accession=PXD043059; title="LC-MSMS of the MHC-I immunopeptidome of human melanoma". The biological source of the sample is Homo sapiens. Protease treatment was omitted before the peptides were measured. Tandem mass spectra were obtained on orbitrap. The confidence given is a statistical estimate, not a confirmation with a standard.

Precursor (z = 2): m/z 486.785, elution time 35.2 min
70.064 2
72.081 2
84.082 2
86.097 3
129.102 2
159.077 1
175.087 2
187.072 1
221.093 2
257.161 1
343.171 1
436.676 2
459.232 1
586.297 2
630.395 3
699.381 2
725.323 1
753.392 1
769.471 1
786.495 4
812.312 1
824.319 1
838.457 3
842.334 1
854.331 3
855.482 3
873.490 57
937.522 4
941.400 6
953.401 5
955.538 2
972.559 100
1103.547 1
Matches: {"GERSGVIRV": "strong, 90%"}
Monoisotopic mass: 971.5512 Da
Intensity explained: 57%
Order not fixed by the main ion series: G1-E2, S4-V6
Explained peaks: 72.08 -> V immonium; 86.10 -> L/I immonium; 159.08 -> a2; 187.07 -> b2; 257.16 -> y2-17; 343.17 -> b3; 586.30 -> b6; 630.40 -> y6; 699.38 -> b7; 769.47 -> y7-17; 786.50 -> y7; 838.46 -> b8-17; 855.48 -> b8; 972.56 -> parent